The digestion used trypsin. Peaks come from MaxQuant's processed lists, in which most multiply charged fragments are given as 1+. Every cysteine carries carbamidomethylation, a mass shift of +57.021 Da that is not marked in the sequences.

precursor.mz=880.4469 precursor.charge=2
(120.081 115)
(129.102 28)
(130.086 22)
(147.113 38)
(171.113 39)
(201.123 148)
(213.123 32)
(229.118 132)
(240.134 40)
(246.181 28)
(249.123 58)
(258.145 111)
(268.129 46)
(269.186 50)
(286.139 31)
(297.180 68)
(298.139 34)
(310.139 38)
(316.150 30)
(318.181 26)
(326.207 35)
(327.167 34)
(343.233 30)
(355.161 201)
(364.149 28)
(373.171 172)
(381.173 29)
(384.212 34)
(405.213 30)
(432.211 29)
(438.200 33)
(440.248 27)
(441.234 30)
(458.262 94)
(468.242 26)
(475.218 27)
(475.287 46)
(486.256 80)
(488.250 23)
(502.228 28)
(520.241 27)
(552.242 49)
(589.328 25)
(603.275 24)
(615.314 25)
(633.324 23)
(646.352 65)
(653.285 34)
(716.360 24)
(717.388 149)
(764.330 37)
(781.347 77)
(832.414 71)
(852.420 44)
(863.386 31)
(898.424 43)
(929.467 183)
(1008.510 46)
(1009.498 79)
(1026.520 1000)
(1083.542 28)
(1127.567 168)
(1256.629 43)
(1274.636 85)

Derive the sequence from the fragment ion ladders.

The precursor is at m/z 880.4469, its charge is 2+, and its neutral mass is 1758.879 Da.

The y series goes from the C-terminus, and its starting value is water plus a proton (19.018):
y1 147.113: +128.095 = K
y2 246.181: +99.068 = V
y4 475.287: +229.106 = a gap that fits Q + T (order open)
y5 589.328: +114.041 = N
y6 646.352: +57.024 = G
y7 717.388: +71.036 = A
y8 832.414: +115.026 = D
y9 929.467: +97.053 = P
y10 1026.520: +97.053 = P
y11 1127.567: +101.047 = T
y12 1274.636: +147.069 = F
The gap from the last y ion to the whole peptide (MH+) is 485.25, which corresponds to a gap that this step does not resolve

b-ion series, N-terminus onward, starting at 1.007 (a proton):
b2 229.118: +228.111 = a gap that fits D + L/I, or E + V, or M + P (order open)
b3 316.150: +87.032 = S
b4 373.171: +57.021 = G
b5 486.256: +113.085 = L/I
b6 633.324: +147.068 = F

Sequence with mass gaps: <gap 228.111>SGLFTPPDAGN<gap 229.106>VK. Mass does not tell L from I, so L stands for either.

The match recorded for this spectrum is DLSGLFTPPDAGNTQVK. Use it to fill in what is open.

228.111 Da is DL, whose residues add up to 228.111.
229.106 Da is TQ, whose residues add up to 229.106.
Total: 1758.879 Da calculated, 1758.879 Da from the precursor.

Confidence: very strong
Fragment matches:
mz,ion
147.11,y1
246.18,y2
475.29,y4
589.33,y5
646.35,y6
717.39,y7
832.41,y8
929.47,y9
1026.52,y10
1127.57,y11
1274.64,y12
229.12,b2
316.15,b3
373.17,b4
486.26,b5
633.32,b6
129.10,y1-18
130.09,y1-17
458.26,y4-17
1008.51,y10-18
1009.50,y10-17
1256.63,y12-18
298.14,b3-18
355.16,b4-18
468.24,b5-18
615.31,b6-18
716.36,b7-18
201.12,a2
171.11,internal GL
240.13,internal LSG-18
249.12,internal FT
258.15,internal LSG
310.14,internal PPD
318.18,internal GLF
405.21,internal SGLF
438.20,internal PPDAG
552.24,internal PPDAGN
120.08,imm(F)